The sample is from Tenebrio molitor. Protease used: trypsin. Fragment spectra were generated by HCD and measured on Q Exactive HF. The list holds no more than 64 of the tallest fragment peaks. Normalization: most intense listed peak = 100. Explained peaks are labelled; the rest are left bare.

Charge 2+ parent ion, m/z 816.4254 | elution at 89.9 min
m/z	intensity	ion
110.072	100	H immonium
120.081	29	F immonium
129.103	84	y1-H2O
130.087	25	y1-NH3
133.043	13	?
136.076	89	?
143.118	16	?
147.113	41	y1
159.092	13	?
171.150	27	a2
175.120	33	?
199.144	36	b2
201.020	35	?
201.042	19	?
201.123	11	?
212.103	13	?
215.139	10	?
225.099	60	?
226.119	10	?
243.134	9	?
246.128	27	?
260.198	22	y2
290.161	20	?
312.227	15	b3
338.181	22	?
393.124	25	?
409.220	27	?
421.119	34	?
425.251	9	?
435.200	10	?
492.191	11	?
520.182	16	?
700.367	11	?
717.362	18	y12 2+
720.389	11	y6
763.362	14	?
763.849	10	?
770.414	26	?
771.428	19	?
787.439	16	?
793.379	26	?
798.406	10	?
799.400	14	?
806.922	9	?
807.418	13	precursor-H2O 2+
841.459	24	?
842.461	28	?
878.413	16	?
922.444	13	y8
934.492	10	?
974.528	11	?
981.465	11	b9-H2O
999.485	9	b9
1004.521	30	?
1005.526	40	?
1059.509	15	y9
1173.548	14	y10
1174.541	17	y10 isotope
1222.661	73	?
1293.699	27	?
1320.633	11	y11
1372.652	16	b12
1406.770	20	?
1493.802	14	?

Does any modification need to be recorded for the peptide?
Negative.

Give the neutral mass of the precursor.
1630.836 Da, found by subtracting 1.00728 from the m/z and multiplying the difference by 2.

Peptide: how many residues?
14 residues in total.

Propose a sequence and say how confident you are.
VVLFNHSDSPFEIK 99%

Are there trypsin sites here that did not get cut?
It has none.

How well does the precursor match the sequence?
With a calculated m/z of 816.4250, the error comes to +0.5 ppm.